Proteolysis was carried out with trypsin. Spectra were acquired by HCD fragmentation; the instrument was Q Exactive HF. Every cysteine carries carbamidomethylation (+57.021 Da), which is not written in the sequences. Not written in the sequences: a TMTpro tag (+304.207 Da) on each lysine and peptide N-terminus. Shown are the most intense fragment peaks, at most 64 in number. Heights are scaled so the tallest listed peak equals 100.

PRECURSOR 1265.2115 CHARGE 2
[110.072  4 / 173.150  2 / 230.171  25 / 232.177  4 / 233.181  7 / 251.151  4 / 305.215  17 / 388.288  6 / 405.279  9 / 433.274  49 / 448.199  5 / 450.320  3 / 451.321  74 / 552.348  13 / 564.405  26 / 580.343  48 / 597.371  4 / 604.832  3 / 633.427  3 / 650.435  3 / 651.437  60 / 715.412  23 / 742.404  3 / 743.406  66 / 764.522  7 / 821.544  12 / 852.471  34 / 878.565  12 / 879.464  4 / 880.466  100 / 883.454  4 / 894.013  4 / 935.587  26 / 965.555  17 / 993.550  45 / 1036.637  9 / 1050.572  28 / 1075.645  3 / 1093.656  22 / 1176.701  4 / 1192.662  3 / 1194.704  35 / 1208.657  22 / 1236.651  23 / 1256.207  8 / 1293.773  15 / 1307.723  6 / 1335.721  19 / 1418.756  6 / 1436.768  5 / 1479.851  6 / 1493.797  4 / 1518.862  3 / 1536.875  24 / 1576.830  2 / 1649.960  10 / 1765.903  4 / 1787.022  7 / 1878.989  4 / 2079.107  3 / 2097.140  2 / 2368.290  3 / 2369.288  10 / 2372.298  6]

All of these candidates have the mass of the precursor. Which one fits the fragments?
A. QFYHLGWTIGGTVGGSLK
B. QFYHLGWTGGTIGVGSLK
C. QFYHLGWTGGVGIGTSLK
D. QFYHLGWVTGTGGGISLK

D, namely QFYHLGWVTGTGGGISLK. Matches among the b and y ions: 19 for A, 19 for B, 19 for C and 31 for D.

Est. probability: 0.99
Peaks accounted for:
* 110.072 = Imm-H
* 251.151 = internal-HL
* 305.215 = tag ion
* 405.279 = a1
* 433.274 = b1
* 448.199 = internal-FYH
* 451.321 = y1
* 552.348 = a2
* 564.405 = y2
* 580.343 = b2
* 633.427 = y3-H2O
* 651.437 = y3
* 715.412 = a3
* 743.406 = b3
* 764.522 = y4
* 821.544 = y5
* 852.471 = a4
* 878.565 = y6
* 880.466 = b4
* 883.454 = b14(2+)
* 894.013 = y15(2+)
* 935.587 = y7
* 965.555 = a5
* 993.550 = b5
* 1036.637 = y8
* 1050.572 = b6
* 1075.645 = y9-H2O
* 1093.656 = y9
* 1176.701 = y10-H2O
* 1194.704 = y10
* 1208.657 = a7
* 1236.651 = b7
* 1256.207 = precursor-H2O(2+)
* 1293.773 = y11
* 1307.723 = a8
* 1335.721 = b8
* 1418.756 = b9-H2O
* 1436.768 = b9
* 1479.851 = y12
* 1493.797 = b10
* 1518.862 = y13-H2O
* 1536.875 = y13
* 1576.830 = b11-H2O
* 1649.960 = y14
* 1765.903 = b14
* 1787.022 = y15
* 1878.989 = b15
* 2079.107 = b17
* 2097.140 = y17